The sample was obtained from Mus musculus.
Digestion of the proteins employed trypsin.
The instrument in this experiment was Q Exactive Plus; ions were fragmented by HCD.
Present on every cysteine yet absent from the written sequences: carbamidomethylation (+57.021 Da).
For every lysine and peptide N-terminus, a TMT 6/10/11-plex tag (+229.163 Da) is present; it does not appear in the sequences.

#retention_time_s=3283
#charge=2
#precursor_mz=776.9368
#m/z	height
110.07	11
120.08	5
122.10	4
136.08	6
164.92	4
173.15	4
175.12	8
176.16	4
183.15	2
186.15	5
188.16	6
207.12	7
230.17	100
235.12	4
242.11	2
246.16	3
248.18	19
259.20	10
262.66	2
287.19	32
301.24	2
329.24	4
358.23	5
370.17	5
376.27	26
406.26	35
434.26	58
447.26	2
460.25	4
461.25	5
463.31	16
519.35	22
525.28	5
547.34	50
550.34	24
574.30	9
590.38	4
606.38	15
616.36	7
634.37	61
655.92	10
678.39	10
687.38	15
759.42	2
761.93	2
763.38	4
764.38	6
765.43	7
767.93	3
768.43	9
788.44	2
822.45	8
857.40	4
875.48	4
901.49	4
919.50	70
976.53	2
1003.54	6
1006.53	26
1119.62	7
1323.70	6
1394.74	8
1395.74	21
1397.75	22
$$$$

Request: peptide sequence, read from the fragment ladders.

Neutral mass 1551.859 Da (precursor m/z 776.9368, 2+).

y ladder as read from the C-terminus, with water plus a proton (19.018) as the base:
y1 376.27: +357.25 = K(+229.16)
y2 463.31: +87.04 = S
y3 550.34: +87.03 = S
y4 678.39: +128.05 = Q
y5 765.43: +87.04 = S
y6 822.45: +57.02 = G
y7 919.50: +97.05 = P
y8 1006.53: +87.03 = S
y9 1119.62: +113.09 = L/I
Subtract the last y ion from the whole peptide (MH+): 433.25 = a gap consistent with F + G, after taking off the terminal +229.16

The b-ion series, read from the N-terminus, with a start of 1.007 (one proton):
b1 287.19: +286.18 = G with the terminal +229.16
b2 434.26: +147.07 = F
b3 547.34: +113.08 = L/I
b4 634.37: +87.03 = S
b6 788.44: +154.07 = a gap consistent with G + P
b7 875.48: +87.04 = S
b8 1003.54: +128.06 = Q
Between the last b ion and the whole peptide (MH+ - H2O): 531.32 = a gap (residues unknown)

The assignment is GFLSPGSQSSK, and calculation gives its mass as 1551.866 Da. Caveat: nothing in these steps tells L from I.

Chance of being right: 99%
Identified fragments:
mz,ion
376.27,y1
463.31,y2
550.34,y3
678.39,y4
765.43,y5
822.45,y6
919.50,y7
460.25,y7²⁺
1006.53,y8
1119.62,y9
287.19,b1
434.26,b2
547.34,b3
634.37,b4
788.44,b6
875.48,b7
1003.54,b8
901.49,y7-H2O
616.36,b4-H2O
259.20,a1
406.26,a2
519.35,a3
606.38,a4
767.93,parent-H2O²⁺
242.11,SPG internal
370.17,PGSQ internal
120.08,immonium F
230.17,cleaved tag